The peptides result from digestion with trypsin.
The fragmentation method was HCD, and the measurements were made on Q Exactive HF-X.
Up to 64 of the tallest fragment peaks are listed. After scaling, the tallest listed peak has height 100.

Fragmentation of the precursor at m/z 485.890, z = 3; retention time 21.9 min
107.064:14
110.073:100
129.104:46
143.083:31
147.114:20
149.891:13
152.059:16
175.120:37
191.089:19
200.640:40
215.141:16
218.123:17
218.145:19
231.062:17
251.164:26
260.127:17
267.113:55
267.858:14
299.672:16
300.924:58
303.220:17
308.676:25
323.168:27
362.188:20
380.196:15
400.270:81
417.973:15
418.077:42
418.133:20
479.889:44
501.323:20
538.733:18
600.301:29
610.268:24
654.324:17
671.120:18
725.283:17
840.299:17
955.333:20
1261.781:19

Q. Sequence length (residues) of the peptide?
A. The peptide has 12 residues.

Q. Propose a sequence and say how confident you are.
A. HEIDDDDDTPKR (0.99)

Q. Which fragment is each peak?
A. 175.120 y1 | 303.220 y2 | 400.270 y3 | 200.640 y3^2+ | 501.323 y4 | 251.164 y4^2+ | 308.676 y5^2+ | 538.733 y9^2+ | 267.113 b2 | 380.196 b3 | 725.283 b6 | 840.299 b7 | 955.333 b8 | 299.672 y5-H2O^2+ | 362.188 b3-H2O | 479.889 prec-H2O^3+ | 231.062 int DD | 110.073 imm(H)